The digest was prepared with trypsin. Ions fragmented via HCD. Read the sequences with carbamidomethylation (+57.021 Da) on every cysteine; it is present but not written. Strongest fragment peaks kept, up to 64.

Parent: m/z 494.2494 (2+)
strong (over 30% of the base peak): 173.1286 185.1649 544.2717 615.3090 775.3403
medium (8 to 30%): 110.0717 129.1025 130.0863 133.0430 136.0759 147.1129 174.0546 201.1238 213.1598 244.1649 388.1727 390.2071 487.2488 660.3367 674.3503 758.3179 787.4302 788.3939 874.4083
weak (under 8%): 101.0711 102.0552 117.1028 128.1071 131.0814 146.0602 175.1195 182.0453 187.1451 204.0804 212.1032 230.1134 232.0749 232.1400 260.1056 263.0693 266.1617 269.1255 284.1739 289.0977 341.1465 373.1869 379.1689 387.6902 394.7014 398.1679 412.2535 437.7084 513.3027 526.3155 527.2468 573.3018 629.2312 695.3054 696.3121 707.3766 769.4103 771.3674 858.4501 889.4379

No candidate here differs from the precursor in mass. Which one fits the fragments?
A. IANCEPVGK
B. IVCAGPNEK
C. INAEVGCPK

IVCAGPNEK, option B.

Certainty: almost certain
Peak annotations: [(185.1649, "a2"), (775.3403, "y7"), (544.2717, "y5"), (615.3090, "y6"), (213.1598, "b2"), (129.1025, "y1-18"), (133.0430, "imm(C(cam))"), (874.4083, "y8"), (487.2488, "y4"), (758.3179, "y7-17"), (147.1129, "y1"), (388.1727, "y7^2"), (130.0863, "y1-17"), (204.0804, "internal CA-28"), (102.0552, "imm(E)"), (232.0749, "internal CA"), (373.1869, "b3"), (379.1689, "y7-18^2"), (527.2468, "y5-17"), (289.0977, "internal CAG"), (437.7084, "y8^2"), (398.1679, "internal GPNE"), (269.1255, "internal GPN"), (341.1465, "internal PNE"), (260.1056, "internal VC"), (212.1032, "internal PN")]
Likely also present: VTQM[+15.9949]TPAPK, 2+, precursor 494.76. Ions: b2 201.1238, y2 244.1649, y4 412.2535, y5 513.3027, y6 660.3367, y7 788.3939, y8 889.4379